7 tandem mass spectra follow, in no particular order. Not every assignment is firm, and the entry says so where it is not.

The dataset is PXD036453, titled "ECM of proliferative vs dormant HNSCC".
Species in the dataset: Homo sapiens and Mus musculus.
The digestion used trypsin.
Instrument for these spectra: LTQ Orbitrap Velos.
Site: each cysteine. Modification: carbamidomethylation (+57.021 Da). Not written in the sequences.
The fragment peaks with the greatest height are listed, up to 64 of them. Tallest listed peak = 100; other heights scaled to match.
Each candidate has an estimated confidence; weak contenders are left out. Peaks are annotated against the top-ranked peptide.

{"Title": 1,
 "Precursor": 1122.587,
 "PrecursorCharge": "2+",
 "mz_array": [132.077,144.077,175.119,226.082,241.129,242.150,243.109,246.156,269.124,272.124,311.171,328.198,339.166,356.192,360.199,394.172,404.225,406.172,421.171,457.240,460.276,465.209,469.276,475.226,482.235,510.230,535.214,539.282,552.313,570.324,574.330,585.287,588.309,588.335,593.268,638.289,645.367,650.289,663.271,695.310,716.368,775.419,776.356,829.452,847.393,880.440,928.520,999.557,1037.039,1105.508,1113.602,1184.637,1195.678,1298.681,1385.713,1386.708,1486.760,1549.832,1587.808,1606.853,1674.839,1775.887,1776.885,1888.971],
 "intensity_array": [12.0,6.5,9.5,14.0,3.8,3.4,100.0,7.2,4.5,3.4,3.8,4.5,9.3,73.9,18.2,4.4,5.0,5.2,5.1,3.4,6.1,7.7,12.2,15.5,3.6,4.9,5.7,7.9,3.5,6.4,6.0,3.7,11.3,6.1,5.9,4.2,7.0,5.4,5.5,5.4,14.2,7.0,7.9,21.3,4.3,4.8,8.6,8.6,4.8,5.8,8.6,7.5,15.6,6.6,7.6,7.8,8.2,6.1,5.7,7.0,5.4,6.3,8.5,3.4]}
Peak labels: 175.119 is y1 | 226.082 is b2-NH3 | 242.150 is internal QI | 243.109 is b2 | 246.156 is y2 | 328.198 is a3 | 339.166 is b3-NH3 | 356.192 is b3 | 360.199 is y3 | 469.276 is b4 | 475.226 is y4 | 552.313 is b5-H2O | 570.324 is b5 | 588.309 is y5 | 716.368 is y6 | 829.452 is y7 | 928.520 is y8 | 999.557 is y9 | 1113.602 is y10 | 1184.637 is y11 | 1298.681 is y12 | 1385.713 is y13 | 1386.708 is y13 13C | 1486.760 is y14 | 1587.808 is y15 | 1674.839 is y16 | 1775.887 is y17 | 1776.885 is y17 13C | 1888.971 is y18
Call: NQIITSTTSNANAVLQIDNAR (confidence 99%)

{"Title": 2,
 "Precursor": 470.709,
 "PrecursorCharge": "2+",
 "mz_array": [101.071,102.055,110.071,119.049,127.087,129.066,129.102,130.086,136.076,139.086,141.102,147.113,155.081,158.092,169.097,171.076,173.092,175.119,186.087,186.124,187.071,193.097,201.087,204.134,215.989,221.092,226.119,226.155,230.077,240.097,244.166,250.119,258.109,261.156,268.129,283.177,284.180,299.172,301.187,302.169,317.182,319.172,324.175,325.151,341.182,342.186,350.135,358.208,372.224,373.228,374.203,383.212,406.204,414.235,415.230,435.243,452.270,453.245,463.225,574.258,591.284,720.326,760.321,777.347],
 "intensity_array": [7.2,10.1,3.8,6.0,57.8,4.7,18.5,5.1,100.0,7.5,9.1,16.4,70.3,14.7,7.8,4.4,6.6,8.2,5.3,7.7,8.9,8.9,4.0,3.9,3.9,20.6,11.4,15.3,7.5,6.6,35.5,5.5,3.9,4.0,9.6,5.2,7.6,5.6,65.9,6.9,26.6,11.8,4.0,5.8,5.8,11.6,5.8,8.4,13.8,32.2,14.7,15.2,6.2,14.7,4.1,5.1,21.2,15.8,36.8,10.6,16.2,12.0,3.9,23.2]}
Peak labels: 101.071 is imm Q | 102.055 is imm E | 136.076 is imm Y | 158.092 is y1-NH3 | 175.119 is y1 | 193.097 is a2 | 221.092 is b2 | 319.172 is y3 | 350.135 is b3 | 406.204 is y4 | 463.225 is y5 | 574.258 is y6-NH3 | 591.284 is y6 | 720.326 is y7 | 760.321 is y8-NH3 | 777.347 is y8
Call: YGEQGSGSR (confidence 99%)

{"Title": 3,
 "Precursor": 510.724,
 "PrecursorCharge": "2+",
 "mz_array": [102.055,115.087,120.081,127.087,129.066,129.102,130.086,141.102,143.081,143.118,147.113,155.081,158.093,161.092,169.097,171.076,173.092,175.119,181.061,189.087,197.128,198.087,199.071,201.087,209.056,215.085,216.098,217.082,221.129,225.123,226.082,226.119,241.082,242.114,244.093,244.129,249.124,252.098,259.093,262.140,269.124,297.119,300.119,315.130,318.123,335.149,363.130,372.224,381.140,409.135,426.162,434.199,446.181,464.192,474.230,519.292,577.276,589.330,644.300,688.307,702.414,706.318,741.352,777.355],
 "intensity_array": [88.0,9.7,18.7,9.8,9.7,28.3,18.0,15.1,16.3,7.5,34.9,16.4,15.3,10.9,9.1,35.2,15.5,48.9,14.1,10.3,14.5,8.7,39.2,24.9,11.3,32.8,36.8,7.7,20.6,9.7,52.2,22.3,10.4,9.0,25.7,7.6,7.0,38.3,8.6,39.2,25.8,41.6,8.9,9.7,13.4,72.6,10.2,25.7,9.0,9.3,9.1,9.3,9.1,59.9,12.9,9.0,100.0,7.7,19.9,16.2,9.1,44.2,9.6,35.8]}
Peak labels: 102.055 is a1 | 158.093 is y1-NH3 | 173.092 is internal AE-CO | 175.119 is y1 | 201.087 is internal AE | 216.098 is a2 | 226.082 is b2-H2O | 244.093 is b2 | 297.119 is b3-H2O | 315.130 is b3 | 318.123 is y2-NH3 | 335.149 is y2 | 426.162 is b4-H2O | 446.181 is y3-H2O | 464.192 is y3 | 577.276 is y4 | 688.307 is y5-H2O | 706.318 is y5 | 777.355 is y6
Call: ENAELECR (confidence 99%)

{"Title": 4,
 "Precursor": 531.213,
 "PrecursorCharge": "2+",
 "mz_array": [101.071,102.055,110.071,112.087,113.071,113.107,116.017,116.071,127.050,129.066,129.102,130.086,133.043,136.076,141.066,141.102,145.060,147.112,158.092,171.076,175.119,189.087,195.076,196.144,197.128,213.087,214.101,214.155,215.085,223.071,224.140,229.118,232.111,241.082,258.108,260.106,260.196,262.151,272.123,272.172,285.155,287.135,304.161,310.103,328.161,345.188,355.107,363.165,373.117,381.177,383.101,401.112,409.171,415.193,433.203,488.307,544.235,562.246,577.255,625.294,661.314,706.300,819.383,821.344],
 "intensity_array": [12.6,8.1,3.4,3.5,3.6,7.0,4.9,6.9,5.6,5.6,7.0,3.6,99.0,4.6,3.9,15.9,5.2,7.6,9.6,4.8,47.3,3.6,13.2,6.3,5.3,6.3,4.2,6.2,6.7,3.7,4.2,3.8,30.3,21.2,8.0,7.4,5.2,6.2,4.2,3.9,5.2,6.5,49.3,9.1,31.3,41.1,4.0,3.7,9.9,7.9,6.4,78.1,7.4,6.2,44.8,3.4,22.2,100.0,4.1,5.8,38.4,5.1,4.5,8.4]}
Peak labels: 101.071 is imm Q | 102.055 is imm E | 112.087 is imm R-NH3 | 133.043 is imm C(cam) | 158.092 is y1-NH3 | 175.119 is y1 | 213.087 is a2 | 223.071 is b2-H2O | 229.118 is internal VE | 232.111 is internal CV-CO | 241.082 is b2 | 260.106 is internal CV | 287.135 is y2-NH3 | 304.161 is y2 | 373.117 is a3 | 383.101 is b3-H2O | 401.112 is b3 | 415.193 is y3-H2O | 433.203 is y3 | 544.235 is y4-H2O | 562.246 is y4 | 661.314 is y5 | 821.344 is y6
Call: [Gln->pyro-Glu]-QECVEEER (confidence 98%)

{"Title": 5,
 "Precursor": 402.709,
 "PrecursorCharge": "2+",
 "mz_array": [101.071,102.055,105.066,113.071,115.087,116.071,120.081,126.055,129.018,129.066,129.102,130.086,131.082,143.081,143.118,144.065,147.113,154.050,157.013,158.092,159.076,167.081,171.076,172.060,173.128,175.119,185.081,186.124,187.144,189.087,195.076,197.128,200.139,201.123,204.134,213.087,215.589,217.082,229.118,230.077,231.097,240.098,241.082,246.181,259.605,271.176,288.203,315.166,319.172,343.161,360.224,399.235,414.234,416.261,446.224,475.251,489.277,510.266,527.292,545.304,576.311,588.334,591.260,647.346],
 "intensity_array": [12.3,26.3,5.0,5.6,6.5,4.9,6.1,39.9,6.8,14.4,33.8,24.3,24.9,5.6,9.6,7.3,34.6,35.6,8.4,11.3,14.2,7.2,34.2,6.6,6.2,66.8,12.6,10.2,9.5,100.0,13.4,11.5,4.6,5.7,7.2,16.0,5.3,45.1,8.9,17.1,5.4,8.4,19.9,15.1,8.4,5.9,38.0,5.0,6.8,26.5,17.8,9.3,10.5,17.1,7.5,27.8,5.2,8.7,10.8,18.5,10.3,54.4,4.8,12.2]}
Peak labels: 102.055 is imm E | 129.102 is y1-H2O | 130.086 is y1-NH3 | 147.113 is y1 | 189.087 is a2 | 217.082 is b2 | 246.181 is y2 | 343.161 is internal IDN | 360.224 is y3 | 475.251 is y4 | 588.334 is y5
Call: SEIDNVK (confidence 90%)

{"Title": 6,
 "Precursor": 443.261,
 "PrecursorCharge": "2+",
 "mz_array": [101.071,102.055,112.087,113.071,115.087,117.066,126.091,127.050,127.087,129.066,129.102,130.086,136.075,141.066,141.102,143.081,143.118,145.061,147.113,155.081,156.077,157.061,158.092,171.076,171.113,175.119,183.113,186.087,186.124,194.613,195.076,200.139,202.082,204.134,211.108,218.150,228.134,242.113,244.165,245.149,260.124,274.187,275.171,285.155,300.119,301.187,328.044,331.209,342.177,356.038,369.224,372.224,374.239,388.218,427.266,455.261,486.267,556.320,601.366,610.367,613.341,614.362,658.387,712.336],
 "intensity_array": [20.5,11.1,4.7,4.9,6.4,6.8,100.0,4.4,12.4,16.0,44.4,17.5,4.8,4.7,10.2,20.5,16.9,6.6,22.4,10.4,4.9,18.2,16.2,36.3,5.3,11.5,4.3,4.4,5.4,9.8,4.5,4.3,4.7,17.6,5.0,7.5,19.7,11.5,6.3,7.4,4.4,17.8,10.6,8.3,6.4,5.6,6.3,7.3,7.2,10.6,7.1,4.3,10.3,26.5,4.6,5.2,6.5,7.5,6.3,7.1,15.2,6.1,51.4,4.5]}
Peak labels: 101.071 is imm Q | 129.102 is y1-H2O | 130.086 is y1-NH3 | 143.118 is a2 | 147.113 is y1 | 171.113 is b2 | 186.124 is y2-H2O | 200.139 is a3 | 204.134 is y2 | 228.134 is b3 | 285.155 is b4 | 301.187 is y6++ | 342.177 is b5 | 427.266 is y4-H2O | 601.366 is y6 | 658.387 is y7
Call: IGGGGVQLGK (confidence 80%)

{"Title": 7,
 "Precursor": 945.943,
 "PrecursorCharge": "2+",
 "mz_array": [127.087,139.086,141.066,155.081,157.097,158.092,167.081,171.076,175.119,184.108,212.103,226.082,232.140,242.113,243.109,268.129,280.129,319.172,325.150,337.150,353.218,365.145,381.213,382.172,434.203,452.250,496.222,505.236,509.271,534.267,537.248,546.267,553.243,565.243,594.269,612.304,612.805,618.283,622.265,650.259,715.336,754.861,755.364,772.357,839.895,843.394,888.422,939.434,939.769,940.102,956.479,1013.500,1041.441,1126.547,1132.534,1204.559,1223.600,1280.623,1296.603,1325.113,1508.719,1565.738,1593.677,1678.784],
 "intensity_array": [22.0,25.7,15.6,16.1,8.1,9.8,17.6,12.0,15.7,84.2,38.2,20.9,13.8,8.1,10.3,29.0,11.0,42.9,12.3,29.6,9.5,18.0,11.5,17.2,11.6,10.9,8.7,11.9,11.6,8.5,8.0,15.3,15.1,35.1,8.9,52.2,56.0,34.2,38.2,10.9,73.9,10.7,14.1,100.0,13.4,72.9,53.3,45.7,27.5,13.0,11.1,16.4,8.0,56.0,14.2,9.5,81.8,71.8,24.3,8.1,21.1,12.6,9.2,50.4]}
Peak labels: no assignments
Call: none found